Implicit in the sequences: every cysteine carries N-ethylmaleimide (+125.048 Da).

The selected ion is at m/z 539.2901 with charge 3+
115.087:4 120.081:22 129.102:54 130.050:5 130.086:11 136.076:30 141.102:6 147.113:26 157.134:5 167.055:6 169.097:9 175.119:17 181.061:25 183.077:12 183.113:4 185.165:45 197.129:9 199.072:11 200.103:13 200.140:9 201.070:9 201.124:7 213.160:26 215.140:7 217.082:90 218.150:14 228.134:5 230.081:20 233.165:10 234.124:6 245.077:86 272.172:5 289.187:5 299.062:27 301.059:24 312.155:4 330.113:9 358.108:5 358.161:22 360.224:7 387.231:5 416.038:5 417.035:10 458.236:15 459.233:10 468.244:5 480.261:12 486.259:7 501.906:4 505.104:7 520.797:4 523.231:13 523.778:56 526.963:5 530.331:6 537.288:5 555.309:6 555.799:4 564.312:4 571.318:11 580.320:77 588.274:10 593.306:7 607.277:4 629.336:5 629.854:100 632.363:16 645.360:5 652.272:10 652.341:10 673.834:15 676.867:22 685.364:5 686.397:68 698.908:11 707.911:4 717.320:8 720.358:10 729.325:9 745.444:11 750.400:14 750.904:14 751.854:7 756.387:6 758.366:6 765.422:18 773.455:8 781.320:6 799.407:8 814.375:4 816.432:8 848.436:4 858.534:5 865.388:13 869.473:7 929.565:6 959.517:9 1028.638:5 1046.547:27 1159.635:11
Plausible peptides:
1) DEIVISGEKDAVAAAK (confident)
Bonds covered: 12 of 15; Organism: Drosophila melanogaster; Neutral mass: 1614.848 Da
Ion assignments: {"129.102": "y1-H2O", "130.086": "y1-NH3", "147.113": "y1", "185.165": "int(IV-CO)", "200.140": "y2-H2O", "201.124": "y2-NH3", "213.160": "int(IV)", "217.082": "a2", "218.150": "y2", "245.077": "b2", "289.187": "y3", "358.161": "b3", "360.224": "y4", "387.231": "y8²⁺", "480.261": "y10²⁺", "486.259": "b9²⁺", "523.778": "y11²⁺", "530.331": "y6", "571.318": "y12-H2O²⁺", "580.320": "y12²⁺", "629.854": "y13²⁺", "645.360": "y7", "686.397": "y14²⁺", "773.455": "y8", "959.517": "y10", "1046.547": "y11", "1159.635": "y12"}

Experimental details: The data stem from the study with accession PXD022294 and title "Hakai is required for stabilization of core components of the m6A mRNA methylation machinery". The sample is from Drosophila melanogaster. Recorded for this sample: strain: S2R+; material: cells; genotype: control knockdown (lacZ dsRNA). The digest was prepared with trypsin. The fragmentation method was HCD, and the measurements were made on Q Exactive Plus.